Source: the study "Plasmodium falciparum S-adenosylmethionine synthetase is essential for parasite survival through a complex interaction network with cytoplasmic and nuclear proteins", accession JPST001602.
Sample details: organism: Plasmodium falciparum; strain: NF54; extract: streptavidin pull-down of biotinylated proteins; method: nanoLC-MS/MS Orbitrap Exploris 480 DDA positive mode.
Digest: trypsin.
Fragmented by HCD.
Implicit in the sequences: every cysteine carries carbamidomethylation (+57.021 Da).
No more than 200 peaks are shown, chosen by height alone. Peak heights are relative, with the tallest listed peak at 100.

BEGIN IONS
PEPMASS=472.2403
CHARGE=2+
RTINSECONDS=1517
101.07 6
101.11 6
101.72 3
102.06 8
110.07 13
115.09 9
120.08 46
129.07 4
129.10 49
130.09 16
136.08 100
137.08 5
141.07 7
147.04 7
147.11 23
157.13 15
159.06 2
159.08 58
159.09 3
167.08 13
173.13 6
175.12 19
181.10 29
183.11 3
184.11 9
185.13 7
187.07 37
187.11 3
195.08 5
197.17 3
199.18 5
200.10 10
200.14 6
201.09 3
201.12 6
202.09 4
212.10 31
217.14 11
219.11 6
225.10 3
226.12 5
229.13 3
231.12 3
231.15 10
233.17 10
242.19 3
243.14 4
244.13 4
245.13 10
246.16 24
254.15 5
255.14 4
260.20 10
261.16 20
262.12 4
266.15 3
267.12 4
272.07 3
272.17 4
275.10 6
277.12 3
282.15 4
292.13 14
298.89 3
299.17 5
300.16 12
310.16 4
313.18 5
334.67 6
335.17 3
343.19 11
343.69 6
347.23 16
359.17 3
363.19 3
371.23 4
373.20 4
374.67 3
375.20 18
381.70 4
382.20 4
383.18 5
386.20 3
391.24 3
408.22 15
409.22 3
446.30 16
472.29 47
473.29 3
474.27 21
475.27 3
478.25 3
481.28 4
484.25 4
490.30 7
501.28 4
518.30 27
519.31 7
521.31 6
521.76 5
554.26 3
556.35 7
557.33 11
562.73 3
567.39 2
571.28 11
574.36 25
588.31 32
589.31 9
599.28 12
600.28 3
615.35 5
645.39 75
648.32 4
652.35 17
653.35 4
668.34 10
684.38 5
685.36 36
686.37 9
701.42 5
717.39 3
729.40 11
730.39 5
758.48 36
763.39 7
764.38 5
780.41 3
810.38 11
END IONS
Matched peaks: 147.11 -> y1 +K, 261.16 -> y2 +N, 408.22 -> y3 +F, 521.31 -> y4 +I, 652.35 -> y5 +M, 780.41 -> y6 +Q, 292.13 -> b2 +YQ, 129.10 -> y1-H2O, 130.09 -> y1-NH3, 244.13 -> y2-NH3, 275.10 -> b2-NH3, 101.07 -> Q immonium, 101.11 -> K immonium, 120.08 -> F immonium, 136.08 -> Y immonium, 137.08 -> Y immonium+i, 653.35 -> y5+i
Suggested sequence: YQMIFNK - 98%
Modified residues: none
Error: +2.9 ppm
Matched intensity: 24%
Bond coverage: 6 of 6
Order not fixed by the main ion series: none
Likely interfering peptide: KIEFPNPNVEAR [z=3] - 175.12 -> y1, 242.19 -> b2, 246.16 -> y2, 375.20 -> y3, 474.27 -> y4, 518.30 -> b4, 588.31 -> y5, 615.35 -> b5, 685.36 -> y6, 729.40 -> b6